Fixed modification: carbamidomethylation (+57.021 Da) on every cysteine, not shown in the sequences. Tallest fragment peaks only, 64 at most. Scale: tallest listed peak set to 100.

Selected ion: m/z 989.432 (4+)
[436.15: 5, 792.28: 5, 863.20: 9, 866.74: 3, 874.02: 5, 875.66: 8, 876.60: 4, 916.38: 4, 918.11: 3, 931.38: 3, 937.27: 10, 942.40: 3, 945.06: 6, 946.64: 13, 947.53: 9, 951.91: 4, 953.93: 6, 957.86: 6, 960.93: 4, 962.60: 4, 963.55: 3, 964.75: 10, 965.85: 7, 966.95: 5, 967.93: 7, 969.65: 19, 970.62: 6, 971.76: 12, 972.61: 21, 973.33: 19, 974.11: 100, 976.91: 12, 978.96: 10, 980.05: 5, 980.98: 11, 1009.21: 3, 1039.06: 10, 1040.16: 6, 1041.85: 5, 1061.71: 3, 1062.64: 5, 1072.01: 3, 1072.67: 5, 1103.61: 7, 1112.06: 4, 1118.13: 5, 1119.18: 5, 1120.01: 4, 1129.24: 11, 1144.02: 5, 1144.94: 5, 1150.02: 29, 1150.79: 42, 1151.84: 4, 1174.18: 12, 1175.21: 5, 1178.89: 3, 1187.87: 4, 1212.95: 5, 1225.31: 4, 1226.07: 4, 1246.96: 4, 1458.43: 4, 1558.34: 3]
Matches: {"TAM(ox)STPHVAEPAENEHDEQDENGAEASAELRADAM(ox)AK": "90%"}
Mods: oxidation on M3 and oxidation on M35
Chemical formula: C158H248N48O67S2
Calculated monoisotopic mass: 3953.6916 Da
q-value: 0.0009
Species: Mus musculus
Interpreted peaks:
m/z 436.15: y4
m/z 875.66: y17 2+
m/z 1039.06: y29 3+
m/z 1061.71: y20 2+
m/z 1103.61: b20 2+
m/z 1119.18: y21 2+
m/z 1150.02: y32 3+
m/z 1174.18: b33 3+

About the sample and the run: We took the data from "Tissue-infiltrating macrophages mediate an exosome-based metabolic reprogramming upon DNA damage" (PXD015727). Species sampled: Mus musculus. The sample: run type: fraction series; material: bone marrow-derived macrophage conditioned medium; medium: serum-free medium; time: 24 hours culture; extract: SDS-PAGE gel slices, in-gel trypsin digest. Digested with trypsin. What were the spectra measured on? LTQ Orbitrap. MS2 resolution: low (0.5 m/z tolerance).